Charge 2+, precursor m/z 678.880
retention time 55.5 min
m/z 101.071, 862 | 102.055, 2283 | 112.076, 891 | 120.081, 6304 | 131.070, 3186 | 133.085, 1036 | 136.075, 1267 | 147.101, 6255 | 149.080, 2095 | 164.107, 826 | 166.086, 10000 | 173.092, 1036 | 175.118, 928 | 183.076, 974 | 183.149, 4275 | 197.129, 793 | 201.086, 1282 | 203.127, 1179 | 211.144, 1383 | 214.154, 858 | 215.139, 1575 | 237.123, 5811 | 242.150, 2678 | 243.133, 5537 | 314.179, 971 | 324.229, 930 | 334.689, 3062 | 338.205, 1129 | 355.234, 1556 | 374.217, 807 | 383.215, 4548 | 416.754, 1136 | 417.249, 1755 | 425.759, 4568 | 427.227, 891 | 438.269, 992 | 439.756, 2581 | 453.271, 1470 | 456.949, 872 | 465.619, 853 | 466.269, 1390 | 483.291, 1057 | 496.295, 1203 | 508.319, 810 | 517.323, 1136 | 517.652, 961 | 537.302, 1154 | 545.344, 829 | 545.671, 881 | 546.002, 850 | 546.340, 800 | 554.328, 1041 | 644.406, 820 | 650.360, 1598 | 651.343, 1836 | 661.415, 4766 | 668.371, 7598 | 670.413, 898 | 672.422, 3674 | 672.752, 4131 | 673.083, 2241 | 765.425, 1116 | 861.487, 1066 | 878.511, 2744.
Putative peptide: QLLQANPILEAF - moderate, 70% / QIIQANPLLEAF - very weak, 25%
Measured neutral mass: 1355.745 Da
Ion assignments (best match): y1 (166.09), y2 (237.12), b2 (242.15), b3 (355.23), b4 (483.29), b5 (554.33), b6 (668.37), b7 (765.43), b8 (878.51), b3-17 (338.21), b4-17 (466.27), b5-17 (537.30), b6-18 (650.36), b6-17 (651.34), b8-17 (861.49), a1 (101.07), a2 (214.15), internal PIL (324.23), internal LQAN (427.23), internal NPIL (438.27), internal PILE (453.27), E immonium (102.06), F immonium (120.08)

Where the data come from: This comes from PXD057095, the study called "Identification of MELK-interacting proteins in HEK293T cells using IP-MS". Taxon: Homo sapiens. Sample details: strain: HEK293T; material: cell lysate; extract: anti-FLAG immunoprecipitate, 3×FLAG peptide eluate; time: 48 h after transfection. The proteins underwent trypsin digestion. Instrument: Q Exactive HF, HCD.